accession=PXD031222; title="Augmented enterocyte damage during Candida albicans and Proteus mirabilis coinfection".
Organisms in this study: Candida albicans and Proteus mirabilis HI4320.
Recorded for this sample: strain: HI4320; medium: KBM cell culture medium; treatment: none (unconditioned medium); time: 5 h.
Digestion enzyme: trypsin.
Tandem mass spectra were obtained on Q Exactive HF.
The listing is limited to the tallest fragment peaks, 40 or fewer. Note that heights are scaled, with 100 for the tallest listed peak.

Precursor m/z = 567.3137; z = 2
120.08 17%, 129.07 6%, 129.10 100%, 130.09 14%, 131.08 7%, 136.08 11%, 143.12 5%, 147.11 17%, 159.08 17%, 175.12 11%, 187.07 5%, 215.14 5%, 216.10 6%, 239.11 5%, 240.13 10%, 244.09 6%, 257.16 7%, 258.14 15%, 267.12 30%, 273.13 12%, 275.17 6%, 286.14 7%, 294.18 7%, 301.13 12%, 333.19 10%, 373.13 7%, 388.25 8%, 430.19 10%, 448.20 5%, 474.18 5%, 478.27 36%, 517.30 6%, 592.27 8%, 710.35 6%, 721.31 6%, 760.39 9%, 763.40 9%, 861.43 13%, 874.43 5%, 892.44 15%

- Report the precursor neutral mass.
  Taking the proton mass 1.00728 off the m/z and then multiplying by 2 gives 1132.613 Da.

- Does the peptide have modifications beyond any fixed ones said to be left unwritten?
  No, none.

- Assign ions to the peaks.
  y1 +K	147.11
y2 +F	294.18
y4 +PS	478.27
y7 +GVE	763.40
y8 +E	892.44
y1-H2O	129.10
y1-NH3	130.09
y8-H2O	874.43
int EGV	286.14
imm(F)	120.08

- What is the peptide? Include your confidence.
  #1 IKEGVEPSFK (confidence 0.99)
Probably co-isolated: TGLTNEELQK, 2+, precursor 566.80. Ions: b2 159.08, y2 275.17, y3 388.25, y4 517.30, y6 760.39, y7 861.43